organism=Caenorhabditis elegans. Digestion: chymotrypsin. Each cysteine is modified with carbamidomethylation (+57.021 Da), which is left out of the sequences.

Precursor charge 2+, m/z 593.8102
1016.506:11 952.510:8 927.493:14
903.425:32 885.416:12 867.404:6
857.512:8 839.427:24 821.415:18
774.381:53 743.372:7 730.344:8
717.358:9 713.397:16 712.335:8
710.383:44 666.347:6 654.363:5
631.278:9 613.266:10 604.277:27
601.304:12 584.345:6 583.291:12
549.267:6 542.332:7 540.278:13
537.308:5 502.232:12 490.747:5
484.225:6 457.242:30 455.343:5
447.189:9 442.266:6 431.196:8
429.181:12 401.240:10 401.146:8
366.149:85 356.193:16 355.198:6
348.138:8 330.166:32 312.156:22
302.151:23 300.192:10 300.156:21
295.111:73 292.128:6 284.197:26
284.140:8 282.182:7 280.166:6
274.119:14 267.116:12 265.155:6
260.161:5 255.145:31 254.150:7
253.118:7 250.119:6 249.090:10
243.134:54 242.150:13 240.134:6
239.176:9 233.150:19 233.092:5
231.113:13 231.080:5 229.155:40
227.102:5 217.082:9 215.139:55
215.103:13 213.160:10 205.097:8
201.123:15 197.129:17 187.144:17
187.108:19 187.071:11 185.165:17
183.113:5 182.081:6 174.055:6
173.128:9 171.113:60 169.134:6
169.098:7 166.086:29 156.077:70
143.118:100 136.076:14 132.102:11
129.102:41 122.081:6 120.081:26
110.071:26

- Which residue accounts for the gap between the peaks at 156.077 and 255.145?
  It works out to 99.068, which fits valine (V) (residue mass 99.068).

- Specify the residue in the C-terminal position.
  H = histidine.

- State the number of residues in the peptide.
  The peptide is 11 residues long.

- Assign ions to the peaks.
  y1 +H (156.077), y2 +V (255.145), y3 +T (356.193), y4 +T (457.242), y5 +M[Oxidation] (604.277), y6 +L (717.358), y7 +G (774.381), y8 +E (903.425), y9 +I (1016.506), b2 +GI (171.113), b3 +I (284.197), y5-CH4SO (540.278), y7-CH4SO (710.383), y8-CH4SO (839.427), y8-H2O (885.416), y9-CH4SO (952.510), a2 (143.118), internal-IEG (300.156), internal-EGLM[Oxidation] (447.189), imm(H) (110.071)

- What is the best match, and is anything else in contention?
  {"GIIEGLM[Oxidation]TTVH": "very strong, 99%"}

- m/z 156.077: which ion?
  The ion y1 accounts for m/z 156.077: the last residue (H), charge 1+.

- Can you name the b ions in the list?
  b2 and b3.

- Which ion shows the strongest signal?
  m/z 143.118 corresponds to a2, i.e. the first 2 residues (GI), charge 1+, minus CO.

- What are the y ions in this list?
  y1, y2, y3, y4, y5, y6, y7, y8 and y9.